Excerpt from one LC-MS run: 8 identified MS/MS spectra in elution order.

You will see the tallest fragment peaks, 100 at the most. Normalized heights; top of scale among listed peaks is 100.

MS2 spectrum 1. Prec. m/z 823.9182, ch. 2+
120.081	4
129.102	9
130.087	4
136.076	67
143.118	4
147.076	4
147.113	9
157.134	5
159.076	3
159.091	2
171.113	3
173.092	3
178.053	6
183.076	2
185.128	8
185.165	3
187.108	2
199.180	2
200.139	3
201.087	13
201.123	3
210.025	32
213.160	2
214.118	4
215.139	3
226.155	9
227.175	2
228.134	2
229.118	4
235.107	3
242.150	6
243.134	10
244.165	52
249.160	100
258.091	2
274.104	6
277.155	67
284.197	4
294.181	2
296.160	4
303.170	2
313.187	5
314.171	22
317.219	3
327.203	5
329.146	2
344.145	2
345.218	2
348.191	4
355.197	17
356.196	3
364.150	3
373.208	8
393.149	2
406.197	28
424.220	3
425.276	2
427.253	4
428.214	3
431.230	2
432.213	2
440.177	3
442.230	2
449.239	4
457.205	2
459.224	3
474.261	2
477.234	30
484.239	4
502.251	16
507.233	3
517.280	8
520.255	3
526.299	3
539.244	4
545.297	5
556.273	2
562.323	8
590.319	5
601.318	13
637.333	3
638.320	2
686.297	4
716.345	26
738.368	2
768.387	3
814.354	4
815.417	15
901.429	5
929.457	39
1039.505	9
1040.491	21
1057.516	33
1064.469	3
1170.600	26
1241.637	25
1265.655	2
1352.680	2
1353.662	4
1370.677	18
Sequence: YLEALQNVDVEEPK (confidence 0.99)
Formula: C73H115N17O26
Intensity explained: 81%
Order not shown by the fragments: Y1-L2
Peaks accounted for: 147.113 -> y1 | 244.165 -> y2 | 373.208 -> y3 | 502.251 -> y4 | 601.318 -> y5 | 716.345 -> y6 | 815.417 -> y7 | 929.457 -> y8 | 1057.516 -> y9 | 1170.600 -> y10 | 1241.637 -> y11 | 1370.677 -> y12 | 277.155 -> b2 | 406.197 -> b3 | 477.234 -> b4 | 590.319 -> b5 | 129.102 -> y1-18 | 130.087 -> y1-17 | 226.155 -> y2-18 | 355.197 -> y3-18 | 484.239 -> y4-18 | 1039.505 -> y9-18 | 1040.491 -> y9-17 | 520.255 -> y9-18^2 | 1352.680 -> y12-18 | 1353.662 -> y12-17 | 459.224 -> b4-18 | 249.160 -> a2 | 449.239 -> a4 | 562.323 -> a5 | 157.134 -> int(AL-28) | 173.092 -> int(EA-28) | 183.076 -> int(EA-18) | 185.128 -> int(AL) | 201.087 -> int(EA) | 201.123 -> int(VE-28) | 214.118 -> int(NV) | 215.139 -> int(LE-28) | 229.118 -> int(VE) | 242.150 -> int(LQ) | 243.134 -> int(LE) | 296.160 -> int(LEA-18) | 313.187 -> int(ALQ) | 314.171 -> int(LEA) | 329.146 -> int(NVD) | 344.145 -> int(DVE) | 427.253 -> int(LEAL) | 428.214 -> int(NVDV) | 442.230 -> int(EALQ) | 457.205 -> int(QNVD) | 136.076 -> imm(Y)

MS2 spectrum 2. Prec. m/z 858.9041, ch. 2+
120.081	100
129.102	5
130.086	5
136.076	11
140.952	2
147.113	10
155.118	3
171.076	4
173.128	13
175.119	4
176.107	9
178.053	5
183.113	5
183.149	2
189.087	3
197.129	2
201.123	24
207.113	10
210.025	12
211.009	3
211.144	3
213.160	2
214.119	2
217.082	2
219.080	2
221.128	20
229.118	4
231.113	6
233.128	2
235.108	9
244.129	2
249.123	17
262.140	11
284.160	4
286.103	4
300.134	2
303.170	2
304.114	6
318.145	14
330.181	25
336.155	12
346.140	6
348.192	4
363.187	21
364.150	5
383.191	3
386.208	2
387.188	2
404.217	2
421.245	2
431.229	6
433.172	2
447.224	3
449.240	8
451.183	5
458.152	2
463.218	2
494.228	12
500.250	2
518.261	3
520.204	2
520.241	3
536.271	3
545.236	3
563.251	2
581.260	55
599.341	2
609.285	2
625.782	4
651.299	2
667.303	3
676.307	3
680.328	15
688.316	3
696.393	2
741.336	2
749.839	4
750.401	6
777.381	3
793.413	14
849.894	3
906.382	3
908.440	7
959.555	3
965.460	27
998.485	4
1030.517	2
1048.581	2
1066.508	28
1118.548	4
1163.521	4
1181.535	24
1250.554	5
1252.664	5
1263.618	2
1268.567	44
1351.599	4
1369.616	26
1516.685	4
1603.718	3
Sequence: LSFTSDTGDLVSMTDK (confidence 0.99)
Formula: C72H117N17O29S
Intensity explained: 81%
Order not shown by the fragments: none
Peaks accounted for: 147.113 -> y1 | 262.140 -> y2 | 363.187 -> y3 | 494.228 -> y4 | 581.260 -> y5 | 680.328 -> y6 | 793.413 -> y7 | 908.440 -> y8 | 965.460 -> y9 | 1066.508 -> y10 | 1181.535 -> y11 | 1268.567 -> y12 | 1369.616 -> y13 | 1516.685 -> y14 | 1603.718 -> y15 | 201.123 -> b2 | 348.192 -> b3 | 449.240 -> b4 | 536.271 -> b5 | 651.299 -> b6 | 129.102 -> y1-18 | 130.086 -> y1-17 | 244.129 -> y2-18 | 563.251 -> y5-18 | 1163.521 -> y11-18 | 1250.554 -> y12-18 | 625.782 -> y12-18^2 | 1351.599 -> y13-18 | 676.307 -> y13-18^2 | 749.839 -> y14-18^2 | 183.113 -> b2-18 | 330.181 -> b3-18 | 431.229 -> b4-18 | 518.261 -> b5-18 | 906.382 -> b9-18 | 173.128 -> a2 | 421.245 -> a4 | 849.894 -> precursor-18^2 | 171.076 -> int(TS-18) | 189.087 -> int(TS) | 207.113 -> int(SF-28) | 213.160 -> int(LV) | 217.082 -> int(DT) | 219.080 -> int(SM) | 221.128 -> int(FT-28) | 229.118 -> int(DL) | 231.113 -> int(FT-18) | 235.108 -> int(SF) | 249.123 -> int(FT) | 286.103 -> int(TSD-18) | 304.114 -> int(TSD) | 318.145 -> int(SFT-18) | 336.155 -> int(SFT) | 387.188 -> int(TGDL) | 451.183 -> int(FTSD) | 120.081 -> imm(F)

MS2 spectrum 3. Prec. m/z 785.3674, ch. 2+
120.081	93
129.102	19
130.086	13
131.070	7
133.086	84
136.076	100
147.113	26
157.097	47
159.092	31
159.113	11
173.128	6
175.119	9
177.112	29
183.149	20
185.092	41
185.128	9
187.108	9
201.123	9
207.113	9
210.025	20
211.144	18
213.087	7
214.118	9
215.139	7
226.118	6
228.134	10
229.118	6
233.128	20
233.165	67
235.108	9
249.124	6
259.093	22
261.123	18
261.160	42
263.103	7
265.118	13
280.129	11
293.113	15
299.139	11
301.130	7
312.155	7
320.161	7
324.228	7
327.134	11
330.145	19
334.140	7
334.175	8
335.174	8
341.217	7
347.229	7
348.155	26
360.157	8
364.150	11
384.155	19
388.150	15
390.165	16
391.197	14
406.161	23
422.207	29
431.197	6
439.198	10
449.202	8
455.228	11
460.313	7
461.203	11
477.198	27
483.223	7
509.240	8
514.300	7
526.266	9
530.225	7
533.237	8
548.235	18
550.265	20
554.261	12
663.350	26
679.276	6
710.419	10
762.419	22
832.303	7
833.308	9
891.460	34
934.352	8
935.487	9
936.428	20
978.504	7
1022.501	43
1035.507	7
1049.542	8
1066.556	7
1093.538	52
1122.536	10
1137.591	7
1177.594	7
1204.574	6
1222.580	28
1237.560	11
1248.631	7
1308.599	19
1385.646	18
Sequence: SPYEAMEVIQSGMK (confidence 0.99)
Formula: C67H108N16O23S2
Intensity explained: 43%
Order not shown by the fragments: S1-P2, G12-M13
Peaks accounted for: 147.113 -> y1 | 335.174 -> y3 | 422.207 -> y4 | 550.265 -> y5 | 663.350 -> y6 | 762.419 -> y7 | 891.460 -> y8 | 1022.501 -> y9 | 1093.538 -> y10 | 1222.580 -> y11 | 1385.646 -> y12 | 185.092 -> b2 | 348.155 -> b3 | 477.198 -> b4 | 548.235 -> b5 | 679.276 -> b6 | 129.102 -> y1-18 | 130.086 -> y1-17 | 261.123 -> y2-17 | 533.237 -> y5-17 | 1204.574 -> y11-18 | 330.145 -> b3-18 | 530.225 -> b5-18 | 157.097 -> a2 | 320.161 -> a3 | 449.202 -> a4 | 341.217 -> int(VIQ) | 360.157 -> int(MEV) | 364.150 -> int(YEA) | 390.165 -> int(PYE) | 431.197 -> int(AMEV) | 461.203 -> int(PYEA) | 136.076 -> imm(Y)
Probably mixed in: LFADSVDDMDLTVK, 2+, precursor 784.88. Ions: 261.160 -> b2 | 347.229 -> y3 | 460.313 -> y4 | 936.428 -> y8 | 1035.507 -> y9 | 1122.536 -> y10 | 1237.560 -> y11 | 1308.599 -> y12

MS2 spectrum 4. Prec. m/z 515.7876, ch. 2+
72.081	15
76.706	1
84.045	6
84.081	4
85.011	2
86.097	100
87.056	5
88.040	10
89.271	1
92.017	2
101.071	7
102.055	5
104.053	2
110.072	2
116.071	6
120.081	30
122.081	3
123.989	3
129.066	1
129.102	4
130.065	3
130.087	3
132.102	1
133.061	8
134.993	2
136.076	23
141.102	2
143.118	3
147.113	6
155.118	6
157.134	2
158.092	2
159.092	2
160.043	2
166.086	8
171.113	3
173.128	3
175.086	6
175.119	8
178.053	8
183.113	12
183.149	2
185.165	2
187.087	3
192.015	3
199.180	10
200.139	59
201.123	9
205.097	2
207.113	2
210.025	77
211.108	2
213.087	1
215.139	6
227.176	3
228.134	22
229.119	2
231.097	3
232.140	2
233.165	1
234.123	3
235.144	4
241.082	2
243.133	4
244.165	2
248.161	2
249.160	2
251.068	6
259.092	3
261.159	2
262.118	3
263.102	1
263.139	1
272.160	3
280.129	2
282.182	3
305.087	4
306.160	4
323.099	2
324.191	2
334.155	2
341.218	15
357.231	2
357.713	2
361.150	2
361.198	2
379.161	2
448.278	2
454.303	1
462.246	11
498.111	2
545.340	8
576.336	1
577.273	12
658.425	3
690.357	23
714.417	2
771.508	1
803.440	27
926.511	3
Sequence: NLLIDTWR (confidence 0.99)
Formula: C47H75N13O13
Intensity explained: 46%
Order not shown by the fragments: N1-L2
Peaks accounted for: 175.119 -> y1 | 361.198 -> y2 | 462.246 -> y3 | 577.273 -> y4 | 690.357 -> y5 | 803.440 -> y6 | 228.134 -> b2 | 341.218 -> b3 | 454.303 -> b4 | 158.092 -> y1-17 | 211.108 -> b2-17 | 324.191 -> b3-17 | 87.056 -> a1 | 200.139 -> a2 | 199.180 -> int(LL-28) | 201.123 -> int(ID-28) | 227.176 -> int(LL) | 229.119 -> int(ID) | 86.097 -> imm(L/I) | 88.040 -> imm(D) | 159.092 -> imm(W)

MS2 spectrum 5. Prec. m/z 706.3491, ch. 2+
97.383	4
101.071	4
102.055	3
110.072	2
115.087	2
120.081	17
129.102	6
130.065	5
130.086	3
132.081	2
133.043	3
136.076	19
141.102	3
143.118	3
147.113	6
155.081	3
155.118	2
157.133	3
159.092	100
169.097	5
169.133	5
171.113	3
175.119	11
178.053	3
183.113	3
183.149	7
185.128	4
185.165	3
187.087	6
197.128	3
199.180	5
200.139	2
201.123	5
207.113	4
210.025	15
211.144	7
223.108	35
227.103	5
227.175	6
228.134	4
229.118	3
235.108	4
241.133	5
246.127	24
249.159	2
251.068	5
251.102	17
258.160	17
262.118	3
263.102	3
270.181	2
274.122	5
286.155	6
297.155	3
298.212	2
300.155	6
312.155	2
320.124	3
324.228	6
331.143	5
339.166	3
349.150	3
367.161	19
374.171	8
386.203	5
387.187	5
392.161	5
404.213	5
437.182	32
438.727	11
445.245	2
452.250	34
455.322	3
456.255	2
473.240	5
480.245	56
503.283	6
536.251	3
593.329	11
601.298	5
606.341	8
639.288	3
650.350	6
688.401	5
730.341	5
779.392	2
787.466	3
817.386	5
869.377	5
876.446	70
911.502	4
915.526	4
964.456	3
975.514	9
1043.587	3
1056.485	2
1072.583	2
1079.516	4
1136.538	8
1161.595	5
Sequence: SYWVPEFVQEK (confidence 0.99)
Formula: C68H94N14O19
Intensity explained: 53%
Order not shown by the fragments: S1-Y2
Peaks accounted for: 147.113 -> y1 | 404.213 -> y3 | 503.283 -> y4 | 650.350 -> y5 | 779.392 -> y6 | 876.446 -> y7 | 438.727 -> y7^2 | 975.514 -> y8 | 1161.595 -> y9 | 251.102 -> b2 | 437.182 -> b3 | 536.251 -> b4 | 1136.538 -> b9 | 129.102 -> y1-18 | 130.086 -> y1-17 | 386.203 -> y3-18 | 387.187 -> y3-17 | 223.108 -> a2 | 169.133 -> int(VP-28) | 197.128 -> int(VP) | 200.139 -> int(VQ-28) | 227.103 -> int(PE) | 228.134 -> int(VQ) | 258.160 -> int(WV-28) | 286.155 -> int(WV) | 374.171 -> int(PEF) | 473.240 -> int(VPEF) | 601.298 -> int(PEFVQ) | 730.341 -> int(PEFVQE) | 101.071 -> imm(Q) | 102.055 -> imm(E) | 120.081 -> imm(F) | 136.076 -> imm(Y) | 159.092 -> imm(W)

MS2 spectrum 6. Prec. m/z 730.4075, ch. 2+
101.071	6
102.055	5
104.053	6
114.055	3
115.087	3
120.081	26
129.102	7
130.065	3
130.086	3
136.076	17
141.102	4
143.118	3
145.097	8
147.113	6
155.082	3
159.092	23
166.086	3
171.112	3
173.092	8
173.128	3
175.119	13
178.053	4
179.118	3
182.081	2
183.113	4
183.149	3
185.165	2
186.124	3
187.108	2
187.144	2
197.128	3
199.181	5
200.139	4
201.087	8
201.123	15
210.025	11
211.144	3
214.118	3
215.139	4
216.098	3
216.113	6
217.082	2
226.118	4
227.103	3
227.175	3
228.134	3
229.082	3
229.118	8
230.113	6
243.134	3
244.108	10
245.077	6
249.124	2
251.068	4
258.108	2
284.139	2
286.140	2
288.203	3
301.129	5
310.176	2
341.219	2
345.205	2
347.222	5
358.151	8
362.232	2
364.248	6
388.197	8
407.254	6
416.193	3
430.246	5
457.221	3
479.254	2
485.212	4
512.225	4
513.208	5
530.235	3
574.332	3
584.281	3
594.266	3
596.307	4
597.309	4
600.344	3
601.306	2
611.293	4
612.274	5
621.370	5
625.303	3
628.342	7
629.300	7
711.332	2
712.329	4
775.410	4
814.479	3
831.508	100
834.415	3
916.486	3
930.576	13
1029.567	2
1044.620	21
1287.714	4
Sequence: TAGWNVPIGYLLR (confidence 0.99)
Formula: C69H106N18O17
Intensity explained: 55%
Order not shown by the fragments: T1-A2, P7-I8, G9-L11
Peaks accounted for: 175.119 -> y1 | 288.203 -> y2 | 621.370 -> y5 | 831.508 -> y7 | 930.576 -> y8 | 1044.620 -> y9 | 1287.714 -> y11 | 173.092 -> b2 | 230.113 -> b3 | 416.193 -> b4 | 530.235 -> b5 | 629.300 -> b6 | 814.479 -> y7-17 | 155.082 -> b2-18 | 512.225 -> b5-18 | 513.208 -> b5-17 | 611.293 -> b6-18 | 612.274 -> b6-17 | 145.097 -> a2 | 388.197 -> a4 | 601.306 -> a6 | 143.118 -> int(IG-28) | 171.112 -> int(IG) | 183.149 -> int(PI-28) | 186.124 -> int(NV-28) | 197.128 -> int(VP) | 199.181 -> int(LL-28) | 211.144 -> int(PI) | 214.118 -> int(NV) | 216.113 -> int(GW-28) | 227.175 -> int(LL) | 244.108 -> int(GW) | 301.129 -> int(WN) | 358.151 -> int(GWN) | 457.221 -> int(GWNV) | 136.076 -> imm(Y) | 159.092 -> imm(W)

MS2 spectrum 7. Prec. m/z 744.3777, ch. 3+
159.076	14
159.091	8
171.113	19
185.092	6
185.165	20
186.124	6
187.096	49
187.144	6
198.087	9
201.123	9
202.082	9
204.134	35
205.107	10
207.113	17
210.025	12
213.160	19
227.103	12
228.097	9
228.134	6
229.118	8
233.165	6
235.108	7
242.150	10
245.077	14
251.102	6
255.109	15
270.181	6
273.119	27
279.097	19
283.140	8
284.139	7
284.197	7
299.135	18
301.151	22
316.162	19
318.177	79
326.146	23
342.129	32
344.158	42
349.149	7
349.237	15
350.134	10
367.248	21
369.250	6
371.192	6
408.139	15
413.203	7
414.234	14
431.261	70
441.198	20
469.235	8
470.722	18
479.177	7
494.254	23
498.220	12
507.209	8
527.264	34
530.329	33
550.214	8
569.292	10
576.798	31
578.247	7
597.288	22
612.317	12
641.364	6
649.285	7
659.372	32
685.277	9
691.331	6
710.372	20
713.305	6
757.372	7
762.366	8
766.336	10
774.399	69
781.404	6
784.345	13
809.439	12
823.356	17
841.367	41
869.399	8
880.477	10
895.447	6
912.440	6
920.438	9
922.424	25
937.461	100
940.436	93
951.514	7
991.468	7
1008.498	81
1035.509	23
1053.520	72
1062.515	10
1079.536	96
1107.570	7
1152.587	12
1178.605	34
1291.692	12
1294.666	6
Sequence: ASGGAPEDVGVLVAAYDEVLNGK (confidence 0.99)
Formula: C97H155N25O35
Intensity explained: 78%
Order not shown by the fragments: A1-S2, P6-D8, G22-K23
Peaks accounted for: 204.134 -> y2 | 318.177 -> y3 | 431.261 -> y4 | 530.329 -> y5 | 659.372 -> y6 | 774.399 -> y7 | 937.461 -> y8 | 469.235 -> y8^2 | 1008.498 -> y9 | 1079.536 -> y10 | 1178.605 -> y11 | 1291.692 -> y12 | 159.076 -> b2 | 273.119 -> b4 | 344.158 -> b5 | 685.277 -> b8 | 784.345 -> b9 | 841.367 -> b10 | 940.436 -> b11 | 1053.520 -> b12 | 1152.587 -> b13 | 1294.666 -> b15 | 186.124 -> y2-18 | 301.151 -> y3-17 | 414.234 -> y4-17 | 641.364 -> y6-18 | 757.372 -> y7-17 | 920.438 -> y8-17 | 991.468 -> y9-17 | 1062.515 -> y10-17 | 198.087 -> b3-18 | 255.109 -> b4-18 | 326.146 -> b5-18 | 766.336 -> b9-18 | 823.356 -> b10-18 | 922.424 -> b11-18 | 1035.509 -> b12-18 | 316.162 -> a5 | 912.440 -> a11 | 171.113 -> int(VA) | 185.165 -> int(VL-28) | 201.123 -> int(EV-28) | 202.082 -> int(SGG) | 207.113 -> int(AY-28) | 213.160 -> int(VL) | 227.103 -> int(PE) | 228.134 -> int(LN) | 229.118 -> int(EV) | 235.108 -> int(AY) | 242.150 -> int(VAA) | 245.077 -> int(ED) | 251.102 -> int(YD-28) | 270.181 -> int(GVL) | 279.097 -> int(YD) | 283.140 -> int(GGAP) | 284.197 -> int(LVA) | 342.129 -> int(PED) | 350.134 -> int(AYD) | 369.250 -> int(VGVL) | 371.192 -> int(DVGV) | 408.139 -> int(YDE) | 441.198 -> int(PEDV) | 479.177 -> int(AYDE) | 498.220 -> int(PEDVG) | 507.209 -> int(YDEV) | 597.288 -> int(PEDVGV)

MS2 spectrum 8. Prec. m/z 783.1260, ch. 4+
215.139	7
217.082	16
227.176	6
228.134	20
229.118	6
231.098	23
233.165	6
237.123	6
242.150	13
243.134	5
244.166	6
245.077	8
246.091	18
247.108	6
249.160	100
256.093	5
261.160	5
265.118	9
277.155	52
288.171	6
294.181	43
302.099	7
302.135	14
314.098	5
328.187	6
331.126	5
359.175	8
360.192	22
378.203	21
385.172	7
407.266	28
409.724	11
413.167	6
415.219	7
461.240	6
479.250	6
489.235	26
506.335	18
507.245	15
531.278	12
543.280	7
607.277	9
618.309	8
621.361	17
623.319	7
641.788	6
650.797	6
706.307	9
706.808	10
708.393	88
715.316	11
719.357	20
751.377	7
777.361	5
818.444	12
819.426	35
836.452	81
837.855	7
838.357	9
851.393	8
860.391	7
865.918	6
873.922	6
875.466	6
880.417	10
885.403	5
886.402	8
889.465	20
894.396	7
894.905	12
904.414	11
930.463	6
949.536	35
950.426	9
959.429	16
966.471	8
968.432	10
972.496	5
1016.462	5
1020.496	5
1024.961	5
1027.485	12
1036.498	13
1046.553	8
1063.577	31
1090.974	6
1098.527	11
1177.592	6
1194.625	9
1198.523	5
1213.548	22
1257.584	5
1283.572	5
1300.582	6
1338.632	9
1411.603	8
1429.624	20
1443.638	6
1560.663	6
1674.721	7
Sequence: LYTEPSSTLHQEFADSEMNLQSDVLFK (confidence 0.99)
Formula: C138H209N33O48S
Intensity explained: 66%
Order not shown by the fragments: L1-Y2, P5-D15, S16-E17, F26-K27
Peaks accounted for: 294.181 -> y2 | 407.266 -> y3 | 506.335 -> y4 | 621.361 -> y5 | 708.393 -> y6 | 836.452 -> y7 | 949.536 -> y8 | 1063.577 -> y9 | 1194.625 -> y10 | 277.155 -> b2 | 378.203 -> b3 | 507.245 -> b4 | 860.391 -> b15^2 | 968.432 -> b17^2 | 1090.974 -> b19^2 | 818.444 -> y7-18 | 819.426 -> y7-17 | 409.724 -> y7-18^2 | 1046.553 -> y9-17 | 1177.592 -> y10-17 | 360.192 -> b3-18 | 489.235 -> b4-18 | 851.393 -> b15-18^2 | 894.905 -> b16-18^2 | 959.429 -> b17-18^2 | 249.160 -> a2 | 479.250 -> a4 | 215.139 -> int(TL) | 217.082 -> int(SE) | 228.134 -> int(NL) | 231.098 -> int(TE) | 233.165 -> int(LF-28) | 237.123 -> int(YT-28) | 242.150 -> int(LQ) | 246.091 -> int(MN) | 247.108 -> int(YT-18) | 261.160 -> int(LF) | 265.118 -> int(YT) | 302.135 -> int(SDV) | 328.187 -> int(DVL) | 331.126 -> int(QSD) | 359.175 -> int(MNL) | 415.219 -> int(SDVL) | 623.319 -> int(PSSTLH)

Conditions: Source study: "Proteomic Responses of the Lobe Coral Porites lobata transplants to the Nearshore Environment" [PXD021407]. The sample was obtained from Porites lobata. Proteolytic enzyme: trypsin. MS instrument: Q Exactive | fragmentation: HCD.